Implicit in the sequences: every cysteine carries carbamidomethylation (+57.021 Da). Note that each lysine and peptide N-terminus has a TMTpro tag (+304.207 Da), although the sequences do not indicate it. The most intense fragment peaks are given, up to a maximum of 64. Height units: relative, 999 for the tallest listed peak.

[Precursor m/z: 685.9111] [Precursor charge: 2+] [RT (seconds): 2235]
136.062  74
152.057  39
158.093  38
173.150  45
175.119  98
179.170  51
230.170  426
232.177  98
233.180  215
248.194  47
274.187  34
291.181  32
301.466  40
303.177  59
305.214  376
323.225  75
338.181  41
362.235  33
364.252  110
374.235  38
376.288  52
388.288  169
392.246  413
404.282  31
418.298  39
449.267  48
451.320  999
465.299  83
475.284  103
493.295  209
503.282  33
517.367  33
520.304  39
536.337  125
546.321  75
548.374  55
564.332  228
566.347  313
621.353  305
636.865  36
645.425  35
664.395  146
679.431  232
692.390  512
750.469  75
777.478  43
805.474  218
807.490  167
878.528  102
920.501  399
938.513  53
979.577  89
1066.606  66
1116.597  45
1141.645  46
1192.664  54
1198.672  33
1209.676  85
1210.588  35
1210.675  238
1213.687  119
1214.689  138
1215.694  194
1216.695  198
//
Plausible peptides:
#1 STAQLDK (confidence 0.65)
#2 TSAQLDK (confidence 0.10)
#3 anything else (confidence 0.25)
Measured neutral mass: 1369.808 Da
Fragment ions under the best match: tag ion = 305.214 | a1 = 364.252 | b1 = 392.246 | y1 = 451.320 | a2 = 465.299 | b2-18 = 475.284 | b2 = 493.295 | a3 = 536.337 | b3-18 = 546.321 | b3 = 564.332 | y2 = 566.347 | a4 = 664.395 | y3 = 679.431 | b4 = 692.390 | a5 = 777.478 | b5 = 805.474 | y4 = 807.490 | y5 = 878.528 | b6 = 920.501 | y6 = 979.577

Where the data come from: This sample is of Mus musculus origin. Cells were lysed, digested, desalted and labelled with TMT16, then pooled. The pool was separated by high-pH HPLC into 40 fractions concatenated to 20. Phosphopeptides were enriched with TiO2 and analysed on a Q Exactive HF. Sample conditions: run type: fraction series; material: leukemia cells from xenograft; health: CRLF2-rearranged Ph-like B-cell acute lymphoblastic leukemia; treatment: ruxolitinib in vivo; extract: TiO2 phosphopeptide enrichment; mixed channels: ruxolitinib 0, 3, 7, 28, 56 days in two xenograft models; fraction: 18. Protease: trypsin. These are HCD spectra acquired on Q Exactive HF.